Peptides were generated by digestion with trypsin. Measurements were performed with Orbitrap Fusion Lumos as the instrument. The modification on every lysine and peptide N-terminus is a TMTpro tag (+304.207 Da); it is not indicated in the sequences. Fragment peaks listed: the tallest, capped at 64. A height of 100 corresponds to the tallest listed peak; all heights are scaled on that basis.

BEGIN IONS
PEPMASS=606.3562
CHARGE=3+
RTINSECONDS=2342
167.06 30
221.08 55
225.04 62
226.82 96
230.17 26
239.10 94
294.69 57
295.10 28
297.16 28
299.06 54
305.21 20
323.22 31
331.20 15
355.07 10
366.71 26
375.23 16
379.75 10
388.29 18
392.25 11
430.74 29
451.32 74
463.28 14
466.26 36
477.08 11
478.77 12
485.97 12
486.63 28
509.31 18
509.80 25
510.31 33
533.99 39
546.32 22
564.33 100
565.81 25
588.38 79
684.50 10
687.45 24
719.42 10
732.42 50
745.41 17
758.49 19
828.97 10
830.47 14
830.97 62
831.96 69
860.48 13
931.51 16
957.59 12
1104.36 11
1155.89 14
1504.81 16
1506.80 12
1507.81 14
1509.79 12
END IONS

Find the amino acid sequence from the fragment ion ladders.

Charge 3+ and m/z 606.3562 put the neutral mass of the precursor at 1816.047 Da.

From a start of water plus a proton (19.018), the y ions read from the C-terminal end:
y1 451.32: +432.30 = K(+304.21)
y2 588.38: +137.06 = H
y3 687.45: +99.07 = V
y4 758.49: +71.04 = A
y6 957.59: +199.10 = a gap consistent with A + Q
Last y ion to whole peptide (MH+): 859.46 = residues left unassigned

b ladder, read from the N-terminal end, beginning with a proton (1.007):
b1 392.25: +391.24 = S with the terminal +304.21
b2 463.28: +71.03 = A
b3 564.33: +101.05 = T
b5 732.42: +168.09 = a gap consistent with A + P
b6 860.48: +128.06 = Q
b7 931.51: +71.03 = A

Given the precursor mass, the b ion at 931.51 and the y ion at 758.49 break bonds that are 128.06 apart: Q

Sequence with mass gaps: SAT<168.09>QAQAVHK.

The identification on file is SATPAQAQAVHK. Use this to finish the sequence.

168.09 Da is PA, whose residues add up to 168.090.
The whole peptide comes to 1816.045 Da, against 1816.047 measured.

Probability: 99%
Fragment annotation: 451.32: y1 | 588.38: y2 | 294.69: y2++ | 687.45: y3 | 758.49: y4 | 379.75: y4++ | 957.59: y6 | 392.25: b1 | 463.28: b2 | 564.33: b3 | 732.42: b5 | 860.48: b6 | 931.51: b7 | 546.32: b3-H2O | 297.16: internal PAQ | 305.21: tag ion